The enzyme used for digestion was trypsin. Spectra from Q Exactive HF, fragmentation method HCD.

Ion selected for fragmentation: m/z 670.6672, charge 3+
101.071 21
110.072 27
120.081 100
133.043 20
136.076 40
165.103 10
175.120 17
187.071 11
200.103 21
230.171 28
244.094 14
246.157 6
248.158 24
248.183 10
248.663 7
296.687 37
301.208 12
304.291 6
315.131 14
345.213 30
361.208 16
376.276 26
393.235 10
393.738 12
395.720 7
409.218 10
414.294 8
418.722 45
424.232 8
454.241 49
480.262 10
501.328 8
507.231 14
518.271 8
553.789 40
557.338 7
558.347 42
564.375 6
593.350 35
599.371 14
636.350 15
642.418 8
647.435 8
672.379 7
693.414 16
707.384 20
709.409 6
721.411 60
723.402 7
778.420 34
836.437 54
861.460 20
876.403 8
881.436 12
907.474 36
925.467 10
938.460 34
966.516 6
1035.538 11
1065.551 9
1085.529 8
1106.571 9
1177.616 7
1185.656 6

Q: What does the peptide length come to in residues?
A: Peptide length = 16 residues.

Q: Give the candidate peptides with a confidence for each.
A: [TMT6plex]-ALSGYC[Carbamidomethyl]GFM[Oxidation]AANLYAR
Conf.: high, 99%

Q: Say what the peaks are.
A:
120.08  immonium F
133.04  immonium C(cam)
136.08  immonium Y
175.12  y(1)
230.17  intact tag
246.16  y(2)
301.21  b(1)
409.22  y(3)
414.29  b(2)
501.33  b(3)
558.35  b(4)
636.35  y(5)
693.41  a(5)
707.38  y(6)
721.41  b(5)
778.42  y(7)
861.46  y(8)-CH4SO
881.44  b(6)
925.47  y(8)
938.46  b(7)
1065.55  y(10)-CH4SO
1085.53  b(8)

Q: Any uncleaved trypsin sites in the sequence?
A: Missed cleavages: none.

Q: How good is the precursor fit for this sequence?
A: From the calculated m/z, 670.6640, an error of +4.8 ppm follows.